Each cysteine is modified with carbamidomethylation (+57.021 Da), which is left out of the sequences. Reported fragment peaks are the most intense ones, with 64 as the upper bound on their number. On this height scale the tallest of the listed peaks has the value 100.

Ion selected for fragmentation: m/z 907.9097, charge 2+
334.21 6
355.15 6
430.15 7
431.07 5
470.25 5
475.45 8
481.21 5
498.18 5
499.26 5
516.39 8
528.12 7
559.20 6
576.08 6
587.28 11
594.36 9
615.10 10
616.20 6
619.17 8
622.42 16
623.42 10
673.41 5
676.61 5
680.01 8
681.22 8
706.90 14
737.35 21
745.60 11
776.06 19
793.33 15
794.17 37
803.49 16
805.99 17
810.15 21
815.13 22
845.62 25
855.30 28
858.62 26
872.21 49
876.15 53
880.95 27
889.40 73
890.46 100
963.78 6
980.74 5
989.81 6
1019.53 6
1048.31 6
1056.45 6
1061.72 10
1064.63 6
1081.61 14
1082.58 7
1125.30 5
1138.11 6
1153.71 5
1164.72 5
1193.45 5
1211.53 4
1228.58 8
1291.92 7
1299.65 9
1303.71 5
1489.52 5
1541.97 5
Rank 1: ADTDLAM[Oxidation]NDDDFLSKK (99%)
Modifications: oxidation on M7
Monoisotopic mass: 1813.8040 Da
Mass error: +0.5 ppm
Source protein: Transcription regulatory protein SNF2 (SNF2, P22082)
Residues: 1427-1442
Taxon: Saccharomyces cerevisiae
Measured neutral mass: 1813.805 Da
Stretches of unproven order: T3-D4, N8-D10, L13-K16
Labelled peaks: 475.45: y4, 622.42: y5, 737.35: y6, 1081.61: y9, 1228.58: y10, 615.10: y10++, 1299.65: y11, 706.90: y12++, 815.13: y14++, 872.21: y15++, 516.39: b5, 587.28: b6, 1193.45: b11, 1211.53: y10-NH3, 805.99: y14-H2O++, 498.18: b5-H2O, 499.26: b5-NH3, 1082.58: y9 13C

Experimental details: Taxonomy: Saccharomyces cerevisiae. Sample conditions: material: Snf2-GFP affinity purification; extract: GFP nanobody pull-down, in-gel trypsin digest. Protease used: trypsin. Mass spectrometer: Orbitrap Fusion. Expect fragment mass errors of up to 0.5 m/z.